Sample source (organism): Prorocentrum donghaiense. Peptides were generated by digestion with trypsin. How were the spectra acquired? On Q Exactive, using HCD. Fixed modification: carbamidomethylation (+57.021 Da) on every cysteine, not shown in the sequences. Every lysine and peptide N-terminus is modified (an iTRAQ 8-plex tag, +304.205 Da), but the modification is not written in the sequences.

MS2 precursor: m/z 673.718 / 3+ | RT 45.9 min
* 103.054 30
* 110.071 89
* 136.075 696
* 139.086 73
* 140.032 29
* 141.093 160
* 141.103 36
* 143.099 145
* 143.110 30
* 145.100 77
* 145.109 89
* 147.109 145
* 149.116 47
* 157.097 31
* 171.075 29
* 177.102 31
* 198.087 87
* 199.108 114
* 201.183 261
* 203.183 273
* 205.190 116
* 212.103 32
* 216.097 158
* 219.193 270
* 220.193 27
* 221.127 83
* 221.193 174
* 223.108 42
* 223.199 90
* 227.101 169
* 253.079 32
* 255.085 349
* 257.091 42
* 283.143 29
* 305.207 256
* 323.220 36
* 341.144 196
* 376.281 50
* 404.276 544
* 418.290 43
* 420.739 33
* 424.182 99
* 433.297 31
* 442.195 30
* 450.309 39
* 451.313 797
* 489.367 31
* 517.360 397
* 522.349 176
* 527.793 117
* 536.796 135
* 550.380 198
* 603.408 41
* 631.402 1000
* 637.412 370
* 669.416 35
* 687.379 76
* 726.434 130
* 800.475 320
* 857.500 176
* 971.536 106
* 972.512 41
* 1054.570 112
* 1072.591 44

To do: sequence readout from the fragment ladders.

For the precursor at m/z 673.718 in charge state 3+, the neutral mass is 2018.132 Da.

y series, read from the C-terminus, beginning at water plus a proton (19.018):
y1 451.313: +432.295 = K(+304.21)
y2 550.380: +99.067 = V
y3 637.412: +87.032 = S
y4 800.475: +163.063 = Y
The last y ion falls 1218.66 short of MH+, which corresponds to an unassigned stretch

In the b series, reading runs from the N-terminus and begins at a proton (1.007):
b1 404.276: +403.269 = V with the terminal +304.21
b2 517.360: +113.084 = L/I
b3 631.402: +114.042 = N
b5 857.500: +226.098 = possibly E + P
b6 971.536: +114.036 = N
b7 1072.591: +101.055 = T

Across the two ladders, b 1072.591 to the complement of y 800.475: 147.08 = F

That gives VLN[226.098]NTFYSVK; these steps do not settle the rest. Read L as L or I.

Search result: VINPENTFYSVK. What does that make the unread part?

226.098 = PE (calculated 226.095)
Total: 2018.130 Da calculated, 2018.132 Da from the precursor.

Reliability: 99%
Fragment matches: imm Y at 136.08 | int NT-H2O at 198.09 | int PE-CO at 199.11 | int NP at 212.10 | int NT at 216.10 | int PE at 227.10 | int NPE at 341.14 | a(1)+ at 376.28 | b(1)+ at 404.28 | y(1)+ at 451.31 | a(2)+ at 489.37 | b(2)+ at 517.36 | y(2)+ at 550.38 | a(3)+ at 603.41 | b(3)+ at 631.40 | y(3)+ at 637.41 | y(4)+ at 800.48 | b(5)+ at 857.50 | b(6)+ at 971.54 | b(7)-H2O+ at 1054.57 | b(7)+ at 1072.59